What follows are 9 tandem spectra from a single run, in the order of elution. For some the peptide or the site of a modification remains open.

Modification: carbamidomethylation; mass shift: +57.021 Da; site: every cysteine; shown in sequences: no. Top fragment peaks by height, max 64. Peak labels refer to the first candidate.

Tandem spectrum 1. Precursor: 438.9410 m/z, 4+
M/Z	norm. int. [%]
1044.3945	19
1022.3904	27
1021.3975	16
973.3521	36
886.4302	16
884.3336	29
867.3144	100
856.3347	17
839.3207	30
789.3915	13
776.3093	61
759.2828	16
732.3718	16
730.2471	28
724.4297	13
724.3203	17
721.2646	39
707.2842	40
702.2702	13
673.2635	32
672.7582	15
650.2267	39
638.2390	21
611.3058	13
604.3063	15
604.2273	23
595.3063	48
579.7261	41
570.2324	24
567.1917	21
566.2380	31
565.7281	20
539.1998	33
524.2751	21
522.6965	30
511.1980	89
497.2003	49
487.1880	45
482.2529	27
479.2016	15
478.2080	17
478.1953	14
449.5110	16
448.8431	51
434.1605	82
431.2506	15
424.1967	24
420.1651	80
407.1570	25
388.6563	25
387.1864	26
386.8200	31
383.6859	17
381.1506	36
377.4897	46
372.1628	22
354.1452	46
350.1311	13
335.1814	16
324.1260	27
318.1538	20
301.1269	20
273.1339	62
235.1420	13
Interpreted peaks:
mz,ion
867.3144,b7
511.1980,b9++
434.1605,b7++
273.1339,a2
448.8431,b12+++
595.3063,y5
354.1452,b6++
487.1880,internal HADY
579.7261,b10++
707.2842,b6
381.1506,internal GHAD
386.8200,b10+++
839.3207,a7
324.1260,internal HAD
372.1628,b3
524.2751,y4
301.1269,b2
886.4302,y8
732.3718,y6
1021.3975,b9
672.7582,b12++
789.3915,y7
350.1311,internal ADY
Best candidate: HYAHT(-18.01)DCPGHADYVK
Certainty: possible
Alternatives: HYAHTD(-18.01)CPGHADYVK - unlikely

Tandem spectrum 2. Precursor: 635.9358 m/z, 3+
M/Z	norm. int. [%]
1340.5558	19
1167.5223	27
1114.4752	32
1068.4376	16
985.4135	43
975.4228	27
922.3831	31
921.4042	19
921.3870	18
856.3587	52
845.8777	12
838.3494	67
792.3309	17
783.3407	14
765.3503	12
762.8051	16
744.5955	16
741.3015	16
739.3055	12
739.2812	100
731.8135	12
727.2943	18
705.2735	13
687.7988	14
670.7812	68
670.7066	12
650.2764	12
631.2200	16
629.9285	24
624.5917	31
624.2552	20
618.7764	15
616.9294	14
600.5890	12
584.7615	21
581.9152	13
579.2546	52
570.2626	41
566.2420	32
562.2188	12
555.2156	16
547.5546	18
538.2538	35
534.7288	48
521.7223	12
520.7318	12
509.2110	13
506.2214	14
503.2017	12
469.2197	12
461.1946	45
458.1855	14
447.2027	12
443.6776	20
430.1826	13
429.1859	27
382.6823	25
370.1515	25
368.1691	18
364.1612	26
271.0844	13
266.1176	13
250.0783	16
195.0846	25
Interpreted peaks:
mz,ion
739.2812,y6
670.7812,y11++
838.3494,y7
579.2546,y5
856.3587,y14++
534.7288,b9++
461.1946,b8++
985.4135,y8
1114.4752,y9
566.2420,b5
429.1859,b4
1167.5223,b10
364.1612,y3
195.0846,b2
370.1515,y6++
629.9285,prec-H2O+++
1340.5558,y11
921.3870,b8
792.3309,b7
762.8051,b13-H2O++
1068.4376,b9
616.9294,y15+++
469.2197,internal AYHP
562.2188,y5-NH3
739.3055,y12++
Best candidate: GHAYHPEEFVCSQCGK
Certainty: confident
Bond coverage: 10 of 15
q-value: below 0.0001
Specificity: one end was not made by the enzyme

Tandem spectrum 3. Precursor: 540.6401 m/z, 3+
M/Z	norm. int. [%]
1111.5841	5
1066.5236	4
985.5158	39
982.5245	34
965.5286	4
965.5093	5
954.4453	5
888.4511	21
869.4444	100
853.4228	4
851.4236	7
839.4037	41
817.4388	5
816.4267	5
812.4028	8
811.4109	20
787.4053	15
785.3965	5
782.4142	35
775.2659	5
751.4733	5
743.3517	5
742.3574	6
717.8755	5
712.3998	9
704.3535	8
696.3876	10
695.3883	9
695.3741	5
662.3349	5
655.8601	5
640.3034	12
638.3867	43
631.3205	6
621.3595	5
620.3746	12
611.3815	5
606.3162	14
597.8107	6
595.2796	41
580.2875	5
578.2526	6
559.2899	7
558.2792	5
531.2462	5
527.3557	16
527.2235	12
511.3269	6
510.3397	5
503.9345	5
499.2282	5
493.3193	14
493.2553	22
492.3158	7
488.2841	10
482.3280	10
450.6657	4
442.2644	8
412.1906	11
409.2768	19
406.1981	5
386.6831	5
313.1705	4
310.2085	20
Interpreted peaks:
mz,ion
869.4444,y8
638.3867,b6
782.4142,y7
982.5245,y9
310.2085,b3
409.2768,b4
606.3162,y11++
620.3746,b6-H2O
695.3883,y6
712.3998,y13++
442.2644,internal LVTQ
851.4236,y8-H2O
492.3158,b5-H2O
597.8107,y11-NH3++
621.3595,b6-NH3
655.8601,y12++
751.4733,b7
965.5093,y9-NH3
Best candidate: PVLVTQISSTNHPVK
Certainty: confident
Bond coverage: 7 of 14
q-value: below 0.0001
Specificity: one end was not made by the enzyme

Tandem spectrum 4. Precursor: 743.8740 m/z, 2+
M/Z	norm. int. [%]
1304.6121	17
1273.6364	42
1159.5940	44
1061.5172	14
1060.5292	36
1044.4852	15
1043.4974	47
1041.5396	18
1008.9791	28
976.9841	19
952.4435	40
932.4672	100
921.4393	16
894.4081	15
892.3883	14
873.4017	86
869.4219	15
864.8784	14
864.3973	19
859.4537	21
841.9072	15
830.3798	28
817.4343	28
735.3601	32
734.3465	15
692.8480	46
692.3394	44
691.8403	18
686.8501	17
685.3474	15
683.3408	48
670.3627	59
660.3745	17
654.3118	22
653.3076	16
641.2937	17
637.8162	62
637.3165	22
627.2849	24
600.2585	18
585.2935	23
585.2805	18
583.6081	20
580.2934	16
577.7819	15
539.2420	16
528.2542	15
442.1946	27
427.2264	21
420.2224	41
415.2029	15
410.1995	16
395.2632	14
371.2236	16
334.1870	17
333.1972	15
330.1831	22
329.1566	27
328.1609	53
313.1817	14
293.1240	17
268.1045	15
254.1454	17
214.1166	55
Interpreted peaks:
mz,ion
932.4672,y7
670.3627,y5
214.1166,b2
328.1609,b3
1043.4974,y8-NH3
1159.5940,y9
1273.6364,y10
420.2224,y3
1060.5292,y8
735.3601,prec-NH3++
817.4343,y6
637.3165,y10++
427.2264,b4
686.8501,y11++
580.2934,y9++
410.1995,b4-NH3
333.1972,y2
577.7819,b10++
Best candidate: NVNVQN(+0.98)FHISWK
Certainty: confident
Bond coverage: 9 of 11
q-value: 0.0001

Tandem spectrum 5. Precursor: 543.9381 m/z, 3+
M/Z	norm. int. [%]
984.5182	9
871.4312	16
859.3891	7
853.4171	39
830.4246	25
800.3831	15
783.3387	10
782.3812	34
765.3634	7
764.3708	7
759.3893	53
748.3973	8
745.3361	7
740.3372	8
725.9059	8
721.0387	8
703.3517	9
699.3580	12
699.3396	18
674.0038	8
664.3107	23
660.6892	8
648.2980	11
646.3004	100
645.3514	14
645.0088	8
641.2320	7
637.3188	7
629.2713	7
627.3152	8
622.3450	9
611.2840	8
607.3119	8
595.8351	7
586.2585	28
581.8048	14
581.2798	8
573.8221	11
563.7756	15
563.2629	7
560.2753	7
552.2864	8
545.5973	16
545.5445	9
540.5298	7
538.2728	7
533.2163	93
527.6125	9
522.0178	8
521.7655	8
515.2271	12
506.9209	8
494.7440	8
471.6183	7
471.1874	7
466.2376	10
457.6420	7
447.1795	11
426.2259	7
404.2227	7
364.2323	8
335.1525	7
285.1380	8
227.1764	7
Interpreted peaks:
mz,ion
646.3004,y6
533.2163,y5
759.3893,y7
853.4171,b8-H2O
782.3812,b7-H2O
586.2585,b5
830.4246,y8
699.3396,b6
871.4312,b8
800.3831,b7
515.2271,b4
466.2376,y9++
984.5182,b9
285.1380,b2
538.2728,prec-NH3+++
227.1764,internal LL
629.2713,y6-NH3
Best candidate: FHTEALTALLSD(-18.01)DSK
Certainty: unlikely
Alternatives: FHTEALTALLSDD(-18.01)SK - unlikely; FHTEALTALLS(-18.01)DDSK - unlikely; FHTEALTALLSDDS(-18.01)K - unlikely

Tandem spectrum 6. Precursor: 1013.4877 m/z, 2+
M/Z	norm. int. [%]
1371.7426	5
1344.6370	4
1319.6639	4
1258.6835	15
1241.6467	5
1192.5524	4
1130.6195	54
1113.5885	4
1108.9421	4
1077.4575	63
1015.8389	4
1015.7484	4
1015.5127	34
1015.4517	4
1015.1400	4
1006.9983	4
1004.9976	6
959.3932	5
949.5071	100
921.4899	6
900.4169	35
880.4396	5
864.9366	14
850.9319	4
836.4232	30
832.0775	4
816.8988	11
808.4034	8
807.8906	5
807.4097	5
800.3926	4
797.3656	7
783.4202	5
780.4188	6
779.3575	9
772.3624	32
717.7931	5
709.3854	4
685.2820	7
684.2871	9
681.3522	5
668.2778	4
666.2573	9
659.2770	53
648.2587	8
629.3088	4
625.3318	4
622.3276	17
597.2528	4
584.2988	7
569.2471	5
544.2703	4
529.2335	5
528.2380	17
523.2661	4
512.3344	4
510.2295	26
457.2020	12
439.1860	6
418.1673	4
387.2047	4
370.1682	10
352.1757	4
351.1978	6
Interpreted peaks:
mz,ion
949.5071,b9
1077.4575,y10
836.4232,b8
622.3276,b6
816.8988,b16++
807.8906,b16-H2O++
597.2528,internal PPEADS
523.2661,b5
Best candidate: HSNALVDVLPPEADSSIMM
Certainty: likely

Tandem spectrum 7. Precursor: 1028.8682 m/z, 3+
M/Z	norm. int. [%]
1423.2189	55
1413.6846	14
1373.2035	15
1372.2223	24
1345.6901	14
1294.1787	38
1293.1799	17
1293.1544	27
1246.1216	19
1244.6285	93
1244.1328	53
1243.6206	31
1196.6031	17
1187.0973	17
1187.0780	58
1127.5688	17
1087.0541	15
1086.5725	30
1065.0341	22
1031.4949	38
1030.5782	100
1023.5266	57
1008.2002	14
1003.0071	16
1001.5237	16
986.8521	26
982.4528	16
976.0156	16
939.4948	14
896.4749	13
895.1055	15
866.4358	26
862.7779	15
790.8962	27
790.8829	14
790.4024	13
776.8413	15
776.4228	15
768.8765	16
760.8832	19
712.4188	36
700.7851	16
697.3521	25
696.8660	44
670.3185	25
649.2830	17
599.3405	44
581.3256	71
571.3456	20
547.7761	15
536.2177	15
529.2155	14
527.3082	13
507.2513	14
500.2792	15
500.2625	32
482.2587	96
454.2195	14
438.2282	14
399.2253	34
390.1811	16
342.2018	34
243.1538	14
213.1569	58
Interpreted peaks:
mz,ion
482.2587,b5-H2O
1244.6285,y24++ 2nd isotope
581.3256,b6-H2O
213.1569,a2
1244.1328,y24++ isotope
599.3405,b6
696.8660,y13++
712.4188,b7
342.2018,b3
399.2253,b4
1243.6206,y24++
1372.2223,y27++
571.3456,a6
1187.0973,y23++
1293.1799,y25++
1196.6031,y11
776.4228,y7
500.2792,b5
507.2513,y4
939.4948,y8
790.4024,b16++
896.4749,b9-H2O
Best candidate: (+26.02)-TLTGTVIDSGDGVTHVIPVAEGYVIGSCIK
Certainty: possible

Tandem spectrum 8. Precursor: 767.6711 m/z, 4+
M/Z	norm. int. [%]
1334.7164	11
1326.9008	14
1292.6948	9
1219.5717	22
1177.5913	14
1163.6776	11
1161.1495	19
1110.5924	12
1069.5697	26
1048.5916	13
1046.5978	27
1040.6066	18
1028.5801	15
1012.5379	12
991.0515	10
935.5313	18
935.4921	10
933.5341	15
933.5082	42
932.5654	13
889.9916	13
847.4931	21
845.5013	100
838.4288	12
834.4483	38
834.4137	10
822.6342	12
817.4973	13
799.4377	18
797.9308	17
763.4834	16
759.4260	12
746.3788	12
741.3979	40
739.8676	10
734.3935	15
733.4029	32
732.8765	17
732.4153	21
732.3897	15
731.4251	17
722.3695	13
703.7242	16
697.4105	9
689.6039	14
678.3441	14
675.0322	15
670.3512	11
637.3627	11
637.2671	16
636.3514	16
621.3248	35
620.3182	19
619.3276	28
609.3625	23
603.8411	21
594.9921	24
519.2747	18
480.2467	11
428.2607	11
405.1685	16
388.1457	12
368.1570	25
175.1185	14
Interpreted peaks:
mz,ion
845.5013,b7
933.5082,y8
741.3979,b13++
834.4483,y7
733.4029,y6
619.3276,b5
1046.5978,y9
732.4153,b6
603.8411,b11-NH3++
620.3182,y5
519.2747,y4
732.8765,b13-NH3++
797.9308,b14++
636.3514,y11-H2O++
732.3897,b13-H2O++
1028.5801,y9-H2O
175.1185,y1
817.4973,a7
889.9916,b16++
1334.7164,b12-H2O
Best candidate: RPEVHLLPPPSEELALNELVTLTCLAR
Certainty: confident
Bond coverage: 13 of 26
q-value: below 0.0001
Specificity: one end was not made by the enzyme

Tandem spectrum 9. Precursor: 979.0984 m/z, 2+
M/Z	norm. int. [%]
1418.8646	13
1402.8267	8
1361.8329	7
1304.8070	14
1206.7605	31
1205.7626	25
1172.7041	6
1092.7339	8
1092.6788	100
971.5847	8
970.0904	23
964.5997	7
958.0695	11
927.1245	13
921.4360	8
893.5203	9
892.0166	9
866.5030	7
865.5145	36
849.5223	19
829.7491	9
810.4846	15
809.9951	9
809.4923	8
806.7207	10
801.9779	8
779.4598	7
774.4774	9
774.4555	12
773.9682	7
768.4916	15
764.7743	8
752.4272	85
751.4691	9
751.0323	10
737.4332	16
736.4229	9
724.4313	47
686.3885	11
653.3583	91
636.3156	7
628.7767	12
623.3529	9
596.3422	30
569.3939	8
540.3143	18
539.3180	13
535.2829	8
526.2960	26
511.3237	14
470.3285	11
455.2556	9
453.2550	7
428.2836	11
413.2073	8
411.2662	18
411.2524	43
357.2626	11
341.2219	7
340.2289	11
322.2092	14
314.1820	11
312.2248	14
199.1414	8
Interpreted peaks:
mz,ion
1092.6788,y10
653.3583,b7
752.4272,b8
724.4313,a8
865.5145,b9
1206.7605,y11 isotope
596.3422,b6
1205.7626,y11
970.0904,prec-H2O++
411.2662,b4
768.4916,y7
322.2092,b3-H2O
1304.8070,y12
511.3237,a5
312.2248,a3
1418.8646,y14
539.3180,b5
470.3285,y4
340.2289,b3
751.4691,y7-NH3
809.9951,y16++ isotope
623.3529,internal PNIQAV
199.1414,a2
569.3939,y5
809.4923,y16++
773.9682,y15++
1361.8329,y13
Best candidate: (+26.02)-VTIAQGGVLPNIQAVLLPK
Certainty: probable
Bond coverage: 10 of 18
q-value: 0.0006

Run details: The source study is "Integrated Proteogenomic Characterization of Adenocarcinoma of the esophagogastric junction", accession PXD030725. This one is from Homo sapiens. The sample: material: esophagogastric junction tissue. The digestion used trypsin. For these measurements the instrument was autoflex.